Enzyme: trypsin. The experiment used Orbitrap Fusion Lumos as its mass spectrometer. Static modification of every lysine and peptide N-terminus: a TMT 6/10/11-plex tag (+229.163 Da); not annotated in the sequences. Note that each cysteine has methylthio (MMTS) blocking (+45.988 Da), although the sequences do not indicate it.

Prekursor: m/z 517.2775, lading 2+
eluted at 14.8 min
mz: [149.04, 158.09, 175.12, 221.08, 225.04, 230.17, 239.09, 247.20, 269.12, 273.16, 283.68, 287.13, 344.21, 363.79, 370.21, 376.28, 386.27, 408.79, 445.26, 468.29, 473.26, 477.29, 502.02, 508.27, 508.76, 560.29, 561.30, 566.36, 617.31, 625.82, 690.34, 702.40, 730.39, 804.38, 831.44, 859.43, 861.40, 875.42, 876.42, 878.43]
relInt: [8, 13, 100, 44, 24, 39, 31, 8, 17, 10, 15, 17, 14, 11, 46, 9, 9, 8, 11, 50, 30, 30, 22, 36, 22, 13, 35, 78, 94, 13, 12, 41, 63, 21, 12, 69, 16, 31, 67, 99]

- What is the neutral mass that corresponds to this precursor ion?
  M = (m/z − 1.00728) × 2 = 1032.540 Da.

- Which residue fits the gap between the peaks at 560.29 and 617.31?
  That is a gap of 57.02, so it matches glycine (G) (residue mass 57.02).

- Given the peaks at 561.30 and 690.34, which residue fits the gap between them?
  For a gap of 129.04, the match is glutamate (E), with residue mass 129.04.

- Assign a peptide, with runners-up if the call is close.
  #1 NESGIER [99%]

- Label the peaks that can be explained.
  y1 (175.12), b4 (617.31), b6 (859.43), b5 (730.39), a5 (702.40), intact tag (230.17), p-H2O²⁺ (508.27), y5 (561.30), b2 (473.26), p-NH3²⁺ (508.76), y2-NH3 (287.13), b1 (344.21), y1-NH3 (158.09), b3 (560.29), a6 (831.44), y6 (690.34), a2 (445.26)

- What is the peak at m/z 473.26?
  m/z 473.26 = b2; the first 2 residues (NE), charge 1+.